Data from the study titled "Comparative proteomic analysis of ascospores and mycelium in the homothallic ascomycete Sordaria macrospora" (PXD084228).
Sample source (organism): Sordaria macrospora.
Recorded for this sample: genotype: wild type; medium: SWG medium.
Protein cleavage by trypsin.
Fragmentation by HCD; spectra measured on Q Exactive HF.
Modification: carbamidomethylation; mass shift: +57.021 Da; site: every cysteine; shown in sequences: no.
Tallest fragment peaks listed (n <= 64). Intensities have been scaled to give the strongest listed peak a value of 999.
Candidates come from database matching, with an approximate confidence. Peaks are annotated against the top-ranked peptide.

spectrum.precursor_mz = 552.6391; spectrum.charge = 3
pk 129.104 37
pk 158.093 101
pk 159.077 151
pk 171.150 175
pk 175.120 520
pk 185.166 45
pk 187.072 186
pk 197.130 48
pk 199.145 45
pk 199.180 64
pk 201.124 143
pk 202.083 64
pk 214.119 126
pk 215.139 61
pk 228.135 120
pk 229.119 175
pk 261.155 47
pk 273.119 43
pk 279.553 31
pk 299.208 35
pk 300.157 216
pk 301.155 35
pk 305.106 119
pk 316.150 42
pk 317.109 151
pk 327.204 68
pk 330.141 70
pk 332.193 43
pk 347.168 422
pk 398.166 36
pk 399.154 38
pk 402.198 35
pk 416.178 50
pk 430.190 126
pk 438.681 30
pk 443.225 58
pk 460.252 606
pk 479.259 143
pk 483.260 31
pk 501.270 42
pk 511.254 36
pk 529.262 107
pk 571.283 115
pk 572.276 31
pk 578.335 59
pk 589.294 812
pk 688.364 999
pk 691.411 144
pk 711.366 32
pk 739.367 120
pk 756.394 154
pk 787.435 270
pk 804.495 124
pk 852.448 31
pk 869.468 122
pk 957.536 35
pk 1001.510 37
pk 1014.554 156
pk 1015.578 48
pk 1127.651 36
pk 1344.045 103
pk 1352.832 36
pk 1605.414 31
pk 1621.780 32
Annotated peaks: y1 175.12, y3 347.17, y4 460.25, y5 589.29, y6 688.36, y7 787.44, y9 957.54, y10 1014.55, y11 1127.65, b2 214.12, b3 301.16, b4 416.18, b5 529.26, b8 756.39, b9 869.47, y1-NH3 158.09, y2-NH3 273.12, y3-NH3 330.14, y4-NH3 443.23, y5-H2O 571.28, y5-NH3 572.28, b4-H2O 398.17, b4-NH3 399.15, b5-H2O 511.25, b8-NH3 739.37, b9-NH3 852.45, a5 501.27, int(VV-CO) 171.15, int(VV) 199.15, int(DI-CO) 201.12, int(NS) 202.08, int(IGG) 228.14, int(DI) 229.12, int(EIG) 300.16, int(SDI) 316.15, int(NSD) 317.11, int(GGLV) 327.20, int(NSDI) 430.19
Best candidate: VNSDIIGGLVVEIGDR
Confidence: secure
Other candidates: none
Precursor mass error: +3.9 ppm | Bonds covered: 13 of 15 | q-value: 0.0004 | Protein match: ATP synthase subunit 5, mitochondrial (SMACR_02347, A0A8S8ZVN6) | Residues the ladder does not order: V1-N2, G14-D15